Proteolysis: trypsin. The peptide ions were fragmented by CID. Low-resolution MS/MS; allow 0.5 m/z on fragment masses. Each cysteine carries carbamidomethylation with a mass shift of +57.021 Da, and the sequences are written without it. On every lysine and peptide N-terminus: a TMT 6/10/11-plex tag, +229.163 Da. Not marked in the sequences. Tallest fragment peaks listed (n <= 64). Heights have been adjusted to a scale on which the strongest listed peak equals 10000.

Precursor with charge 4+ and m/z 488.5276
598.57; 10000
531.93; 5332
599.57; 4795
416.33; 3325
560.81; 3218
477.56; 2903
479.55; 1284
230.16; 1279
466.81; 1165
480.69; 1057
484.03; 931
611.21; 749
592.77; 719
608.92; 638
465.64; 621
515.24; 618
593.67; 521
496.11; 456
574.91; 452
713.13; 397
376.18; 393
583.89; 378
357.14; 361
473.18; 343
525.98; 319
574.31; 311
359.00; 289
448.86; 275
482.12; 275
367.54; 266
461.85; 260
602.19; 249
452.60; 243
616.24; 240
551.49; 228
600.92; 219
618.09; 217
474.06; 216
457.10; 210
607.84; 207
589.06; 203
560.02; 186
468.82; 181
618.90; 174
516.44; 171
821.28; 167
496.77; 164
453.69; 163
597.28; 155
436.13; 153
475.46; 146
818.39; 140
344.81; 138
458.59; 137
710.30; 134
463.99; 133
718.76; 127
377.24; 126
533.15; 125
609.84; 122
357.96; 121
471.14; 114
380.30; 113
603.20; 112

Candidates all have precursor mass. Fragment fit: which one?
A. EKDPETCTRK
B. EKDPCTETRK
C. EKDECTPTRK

EKDECTPTRK, choice C.

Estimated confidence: very high, 99%
Labelled peaks: 376.18: y1 +K, 531.93: y9+++, 416.33: y5++ or b3++, 560.81: y7++ or b5++, 484.03: p-H2O++++, 377.24: y1 M+1